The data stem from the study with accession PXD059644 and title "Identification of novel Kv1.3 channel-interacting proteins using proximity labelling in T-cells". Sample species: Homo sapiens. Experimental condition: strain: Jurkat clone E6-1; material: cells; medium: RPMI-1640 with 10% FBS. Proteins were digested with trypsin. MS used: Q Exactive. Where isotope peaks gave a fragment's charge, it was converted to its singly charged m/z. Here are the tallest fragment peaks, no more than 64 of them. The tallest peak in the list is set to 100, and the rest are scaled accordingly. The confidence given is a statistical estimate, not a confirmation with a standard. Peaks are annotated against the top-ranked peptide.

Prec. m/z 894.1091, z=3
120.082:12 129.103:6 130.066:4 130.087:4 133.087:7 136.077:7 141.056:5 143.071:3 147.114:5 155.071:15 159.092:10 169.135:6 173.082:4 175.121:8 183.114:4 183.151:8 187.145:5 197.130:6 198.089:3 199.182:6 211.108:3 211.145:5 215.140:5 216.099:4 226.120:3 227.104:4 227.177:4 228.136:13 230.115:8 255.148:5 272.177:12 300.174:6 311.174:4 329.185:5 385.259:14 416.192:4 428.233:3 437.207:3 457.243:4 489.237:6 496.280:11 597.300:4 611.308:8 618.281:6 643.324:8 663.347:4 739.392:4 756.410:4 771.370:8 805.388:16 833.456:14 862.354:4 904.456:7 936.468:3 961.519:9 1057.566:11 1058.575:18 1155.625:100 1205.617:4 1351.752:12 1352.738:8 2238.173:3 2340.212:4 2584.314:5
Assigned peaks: [(175.121, "y1"), (272.177, "y2"), (385.259, "y3"), (663.347, "y5"), (833.456, "y7"), (961.519, "y8"), (1058.575, "y9"), (1155.625, "y10"), (1351.752, "y12"), (618.281, "b5"), (862.354, "b7"), (255.148, "y2-NH3"), (437.207, "b4-H2O"), (169.135, "internal PV-CO"), (183.151, "internal PI-CO"), (197.130, "internal PV"), (211.145, "internal PI"), (226.120, "internal PQ"), (227.104, "internal EP"), (489.237, "internal DPIY"), (136.077, "imm Y")]
Peptide: EDPIYDEPEGLAPVPPQGLYDLPR, probable
Modifications: none
Elemental formula: C122H182N28O40
Precursor mass error: -0.5 ppm
Bonds covered: 11 of 23
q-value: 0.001
Protein: Docking protein 1 (DOK1, Q99704)
Position in protein: 358-381
Neutral mass: 2679.305 Da
Order taken from the database: E1-Y5, D6-E7, P8-A12, P13-V14, G18-L19, Y20-D21